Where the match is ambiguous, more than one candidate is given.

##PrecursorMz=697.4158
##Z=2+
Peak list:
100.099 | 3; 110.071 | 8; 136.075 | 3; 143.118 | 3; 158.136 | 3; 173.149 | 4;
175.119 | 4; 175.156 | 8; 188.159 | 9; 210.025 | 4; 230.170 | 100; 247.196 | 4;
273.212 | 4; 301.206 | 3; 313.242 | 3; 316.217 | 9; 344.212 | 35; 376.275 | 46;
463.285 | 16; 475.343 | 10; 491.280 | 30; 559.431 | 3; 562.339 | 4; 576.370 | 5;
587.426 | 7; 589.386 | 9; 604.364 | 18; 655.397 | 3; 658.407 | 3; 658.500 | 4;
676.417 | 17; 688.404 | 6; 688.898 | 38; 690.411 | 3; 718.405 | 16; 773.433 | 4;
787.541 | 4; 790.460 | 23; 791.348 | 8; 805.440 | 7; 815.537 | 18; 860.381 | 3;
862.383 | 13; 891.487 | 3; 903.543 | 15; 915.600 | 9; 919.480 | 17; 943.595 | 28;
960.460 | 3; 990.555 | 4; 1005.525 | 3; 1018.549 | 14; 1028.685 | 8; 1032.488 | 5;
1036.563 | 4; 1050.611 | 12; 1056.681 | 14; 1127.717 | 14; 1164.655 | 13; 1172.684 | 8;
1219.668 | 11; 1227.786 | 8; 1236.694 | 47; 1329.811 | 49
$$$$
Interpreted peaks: {"376.275": "y1 +K[TMT6plex]", "475.343": "y2 +V", "589.386": "y3 +N", "676.417": "y4 +S", "790.460": "y5 +N", "903.543": "y6 +L", "1050.611": "y7 +F", "344.212": "b1 +[TMT6plex]-N", "491.280": "b2 +F", "604.364": "b3 +L", "718.405": "b4 +N", "805.440": "b5 +S", "919.480": "b6 +N", "1018.549": "b7 +V", "658.407": "y4-H2O", "773.433": "y5-NH3", "316.217": "a1", "463.285": "a2", "576.370": "a3", "690.411": "a4", "891.487": "a6", "990.555": "a7", "688.404": "precursor-H2O(2+)", "688.898": "precursor-NH3(2+)", "230.170": "intact tag"}
Best hit: [TMT6plex]-NFLNSNVK[TMT6plex] - firm, 99%
Mass error: +2.8 ppm
Bonds covered: 7 of 7
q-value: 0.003
Protein match: MACPF domain-containing protein (NEMVEDRAFT_v1g211816, A7SG86)

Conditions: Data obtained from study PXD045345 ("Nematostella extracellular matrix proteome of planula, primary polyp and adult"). Taxon: Nematostella vectensis. Experimental condition: material: decellularized mesoglea (extracellular matrix). Proteolysis: trypsin. Instrument used: Q Exactive.